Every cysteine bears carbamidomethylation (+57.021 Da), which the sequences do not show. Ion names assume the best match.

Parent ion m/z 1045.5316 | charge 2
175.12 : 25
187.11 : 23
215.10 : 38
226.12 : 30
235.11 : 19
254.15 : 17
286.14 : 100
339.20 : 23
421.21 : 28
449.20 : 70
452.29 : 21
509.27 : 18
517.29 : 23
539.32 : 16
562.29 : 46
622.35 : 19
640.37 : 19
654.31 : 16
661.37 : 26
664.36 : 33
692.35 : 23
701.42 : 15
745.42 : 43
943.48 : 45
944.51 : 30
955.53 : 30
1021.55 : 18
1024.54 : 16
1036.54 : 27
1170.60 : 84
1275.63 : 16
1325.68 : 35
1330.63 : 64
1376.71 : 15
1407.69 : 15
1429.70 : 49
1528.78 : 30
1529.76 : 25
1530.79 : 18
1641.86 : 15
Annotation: 517.29 is y5 | 701.42 is y7 | 944.51 is y9 | 1170.60 is y11 | 1330.63 is y12 | 1429.70 is y13 | 1528.78 is y14 | 1641.86 is y15 | 215.10 is b2 | 286.14 is b3 | 449.20 is b4 | 562.29 is b5 | 661.37 is b6 | 187.11 is a2 | 421.21 is a4 | 1036.54 is p-H2O(2+) | 235.11 is internal-AY | 654.31 is internal-PENEAL
Best match: DVAYIVVCPENEALLEGAK
Chance of being right: 99%
Formula: C92H148N22O31S; Theoretical neutral mass: 2089.0402 Da; Source protein: Mediator of RNA polymerase II transcription subunit 13-like (MED13L, Q71F56); Protein positions: 1417-1435; Species: Homo sapiens; Residues the ladder does not order: D1-V2, P9-E10, N11-E12, A13-L14, L15-K19

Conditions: organism=Homo sapiens. Recorded for this sample: strain: HEK293T; material: cells; treatment: paclitaxel (mitotic arrest); time: mitosis; medium: DMEM with 10% fetal bovine serum; extract: anti-FLAG immunoprecipitation, in-gel digest. Digestion of the proteins employed trypsin. Which instrument and fragmentation? Q Exactive HF and HCD.